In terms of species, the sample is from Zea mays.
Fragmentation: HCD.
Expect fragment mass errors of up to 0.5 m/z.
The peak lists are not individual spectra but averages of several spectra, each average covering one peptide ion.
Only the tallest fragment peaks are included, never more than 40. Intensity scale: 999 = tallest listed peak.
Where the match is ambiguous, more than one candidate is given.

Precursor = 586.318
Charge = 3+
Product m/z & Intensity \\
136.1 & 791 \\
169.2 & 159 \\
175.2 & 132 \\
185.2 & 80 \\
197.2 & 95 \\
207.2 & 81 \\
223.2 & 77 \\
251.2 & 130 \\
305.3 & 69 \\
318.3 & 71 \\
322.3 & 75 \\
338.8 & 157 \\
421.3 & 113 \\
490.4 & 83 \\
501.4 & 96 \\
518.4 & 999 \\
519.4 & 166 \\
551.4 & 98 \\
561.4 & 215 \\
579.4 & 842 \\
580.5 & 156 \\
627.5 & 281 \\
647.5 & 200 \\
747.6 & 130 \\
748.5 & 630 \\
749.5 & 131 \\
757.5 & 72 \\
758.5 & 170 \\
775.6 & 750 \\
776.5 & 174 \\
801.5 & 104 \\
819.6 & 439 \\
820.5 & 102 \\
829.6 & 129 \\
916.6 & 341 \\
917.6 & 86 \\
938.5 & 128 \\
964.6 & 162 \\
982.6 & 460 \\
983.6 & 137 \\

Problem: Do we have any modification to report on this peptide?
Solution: No, none to report.

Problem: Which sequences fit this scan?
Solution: HLGLSAPVYATEPVFR
Confidence in the match: firm, 99%
Could also be: none close

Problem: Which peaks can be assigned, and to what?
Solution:
175.2  y1
322.3  y2
518.4  y4
647.5  y5
748.5  y6
819.6  y7
982.6  y8
251.2  b2
579.4  b6
338.8  b7^2+
775.6  b8
938.5  b9
305.3  y2-NH3
501.4  y4-NH3
964.6  y8-H2O
490.4  b5-H2O
561.4  b6-H2O
757.5  b8-H2O
223.2  a2
551.4  a6
421.3  y3 or b4
801.5  y7-H2O or y15-H2O^2+
136.1  immonium Y
519.4  y4 isotope
580.5  b6 isotope
749.5  y6 isotope
776.5  b8 isotope
820.5  y7 isotope
983.6  y8 isotope

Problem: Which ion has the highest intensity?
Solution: You are looking at y4 at m/z 518.4, which corresponds to the last 4 residues (PVFR), charge 1+.

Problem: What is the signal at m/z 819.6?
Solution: At m/z 819.6 the ion is y7, which denotes the last 7 residues (ATEPVFR), charge 1+.

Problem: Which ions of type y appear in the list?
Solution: y1, y2, y4, y5, y6, y7 and y8.

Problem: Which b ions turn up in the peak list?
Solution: b2, b6, b7, b8 and b9.